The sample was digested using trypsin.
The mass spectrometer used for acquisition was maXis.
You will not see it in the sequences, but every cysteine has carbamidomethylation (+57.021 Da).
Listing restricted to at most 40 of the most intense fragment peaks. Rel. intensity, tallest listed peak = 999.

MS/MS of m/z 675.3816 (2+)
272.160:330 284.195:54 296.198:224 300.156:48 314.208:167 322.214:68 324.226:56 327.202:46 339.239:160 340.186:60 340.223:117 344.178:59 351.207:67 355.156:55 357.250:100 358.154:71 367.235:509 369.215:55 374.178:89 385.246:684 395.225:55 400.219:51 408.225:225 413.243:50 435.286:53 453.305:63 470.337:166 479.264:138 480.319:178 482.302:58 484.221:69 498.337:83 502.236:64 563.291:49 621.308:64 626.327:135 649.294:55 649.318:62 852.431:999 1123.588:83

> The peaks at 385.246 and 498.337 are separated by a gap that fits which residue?
The spacing comes out at 113.091. That corresponds to leucine or isoleucine (L/I), residue mass 113.084.

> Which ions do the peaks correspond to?
y3+ +FGK = 351.207, y4+ +G = 408.225, y5+ +A = 479.264, y6+ +F = 626.327, y8+ +PE = 852.431, y11+ +SAI = 1123.588, b3+ +LLS = 314.208, b4+ +A = 385.246, b5+ +I = 498.337, b3-H2O+ = 296.198, b4-H2O+ = 367.235, b5-H2O+ = 480.319, a4+ = 357.250, a5+ = 470.337, int. LSA = 272.160, int. IPE = 340.186, int. SAIP = 369.215, int. PEFAG = 502.236

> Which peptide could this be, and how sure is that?
#1 LLSAIPEFAGFGK	0.99

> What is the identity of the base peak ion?
The identity of the m/z 852.431 peak is y8+: the last 8 residues (PEFAGFGK), charge 1+.